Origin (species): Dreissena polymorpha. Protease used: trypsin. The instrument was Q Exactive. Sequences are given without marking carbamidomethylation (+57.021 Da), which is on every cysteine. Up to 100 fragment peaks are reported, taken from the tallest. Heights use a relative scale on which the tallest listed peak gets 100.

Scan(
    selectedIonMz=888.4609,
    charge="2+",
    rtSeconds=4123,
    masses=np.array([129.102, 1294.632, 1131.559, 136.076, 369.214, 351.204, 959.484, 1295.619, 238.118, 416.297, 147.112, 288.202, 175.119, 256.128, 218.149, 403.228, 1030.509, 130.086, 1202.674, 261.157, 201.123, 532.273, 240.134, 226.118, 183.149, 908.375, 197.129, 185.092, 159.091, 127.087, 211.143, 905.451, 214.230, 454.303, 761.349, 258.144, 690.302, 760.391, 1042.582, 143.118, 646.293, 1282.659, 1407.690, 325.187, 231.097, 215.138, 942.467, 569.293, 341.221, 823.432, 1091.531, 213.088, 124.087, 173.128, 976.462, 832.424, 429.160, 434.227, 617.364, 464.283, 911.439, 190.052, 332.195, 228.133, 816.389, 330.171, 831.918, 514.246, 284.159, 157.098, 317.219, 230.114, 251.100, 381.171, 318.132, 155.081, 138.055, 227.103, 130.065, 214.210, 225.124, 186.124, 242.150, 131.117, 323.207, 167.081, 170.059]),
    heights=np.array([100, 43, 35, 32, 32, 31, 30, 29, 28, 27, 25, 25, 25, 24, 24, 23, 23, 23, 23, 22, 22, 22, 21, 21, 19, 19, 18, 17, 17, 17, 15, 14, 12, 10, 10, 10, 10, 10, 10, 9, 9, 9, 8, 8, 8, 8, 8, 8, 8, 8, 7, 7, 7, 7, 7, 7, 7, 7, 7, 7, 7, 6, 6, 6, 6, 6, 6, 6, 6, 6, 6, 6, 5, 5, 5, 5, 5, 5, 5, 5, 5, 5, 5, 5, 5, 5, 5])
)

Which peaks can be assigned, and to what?
y1+ +K	147.112
y3+ +GG	261.157
y4+ +A	332.195
y5+ +A	403.228
y6+ +E	532.273
y8+ +EV	760.391
y10+ +AQ	959.484
y11+ +A	1030.509
y12+ +T	1131.559
y13+ +Y	1294.632
y14+ +I	1407.690
y17++ +PGT	831.918
b2+ +LP	211.143
b4+ +GT	369.214
y1-H2O+	129.102
y1-NH3+	130.086
y2-H2O+	186.124
y10-NH3+	942.467
b4-H2O+	351.204
b5-H2O+	464.283
a2+	183.149
a4+	341.221
int(PGT-H2O)	238.118
int(PGT)	256.128
imm Y	136.076
y17++ 13C	832.424

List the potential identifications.
LPGTIYTAAQEVEAAGGK
Est. probability: 99%
Alternatives: none

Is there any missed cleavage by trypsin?
None were missed.

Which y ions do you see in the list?
y1, y3, y4, y5, y6, y8, y10, y11, y12, y13, y14 and y17.

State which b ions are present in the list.
b2 and b4.